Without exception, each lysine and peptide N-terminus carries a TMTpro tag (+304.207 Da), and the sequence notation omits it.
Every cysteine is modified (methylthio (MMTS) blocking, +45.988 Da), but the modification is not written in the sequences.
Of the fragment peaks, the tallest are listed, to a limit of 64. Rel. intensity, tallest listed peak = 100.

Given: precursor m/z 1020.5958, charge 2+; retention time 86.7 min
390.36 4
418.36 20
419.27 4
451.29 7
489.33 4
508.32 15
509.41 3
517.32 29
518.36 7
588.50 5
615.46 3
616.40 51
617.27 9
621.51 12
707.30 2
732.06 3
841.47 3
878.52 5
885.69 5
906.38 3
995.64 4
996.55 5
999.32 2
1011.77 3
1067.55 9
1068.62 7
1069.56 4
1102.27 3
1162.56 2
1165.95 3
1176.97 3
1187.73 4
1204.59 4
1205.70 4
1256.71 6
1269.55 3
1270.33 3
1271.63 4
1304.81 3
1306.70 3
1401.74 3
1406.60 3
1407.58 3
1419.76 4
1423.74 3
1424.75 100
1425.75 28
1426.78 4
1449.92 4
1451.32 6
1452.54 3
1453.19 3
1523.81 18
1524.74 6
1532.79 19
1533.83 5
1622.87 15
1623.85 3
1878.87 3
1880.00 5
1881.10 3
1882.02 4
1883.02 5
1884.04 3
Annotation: 390.36: a1; 418.36: b1; 419.27: b1 M+1; 451.29: y1; 489.33: a2; 508.32: y2; 509.41: y2 M+1; 517.32: b2; 518.36: b2 M+1; 588.50: a3; 616.40: b3; 617.27: b3 M+1; 621.51: y3; 878.52: y6; 885.69: b6; 995.64: b7-H2O; 996.55: b7-NH3; 1162.56: b8; 1256.71: y9; 1306.70: b10; 1401.74: b11-H2O; 1419.76: b11; 1424.75: y11; 1425.75: y11 M+1; 1523.81: y12; 1524.74: y12 M+1; 1532.79: b12; 1533.83: b12 M+1; 1622.87: y13; 1623.85: y13 M+1
Plausible peptides: {"LVVPATQCGSLIGK": "99%"}
Formula: C78[13C]14H160N18[15N]4O24S2 | Mass error: +0.1 ppm | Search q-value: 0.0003 | Protein match: Poly(rC)-binding protein 1 (PCBP1, Q15365) | Order not fixed by the main ion series: P4-A5, Q7-C8, G9-S10

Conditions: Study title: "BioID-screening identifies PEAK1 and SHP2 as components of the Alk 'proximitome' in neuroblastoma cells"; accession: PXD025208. Taxon: Homo sapiens. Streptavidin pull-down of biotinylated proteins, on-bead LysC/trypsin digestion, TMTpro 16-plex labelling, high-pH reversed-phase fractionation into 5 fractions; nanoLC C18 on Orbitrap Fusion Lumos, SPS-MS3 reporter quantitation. Recorded for this sample: strain: neuroblastoma cell line expressing inducible ALK-BirA*; material: cells; extract: streptavidin pull-down of biotinylated proteins. Protease for the digest: trypsin. Note that the data were acquired on Orbitrap Fusion Lumos with CID fragmentation. Fragment tolerance: 0.5 m/z.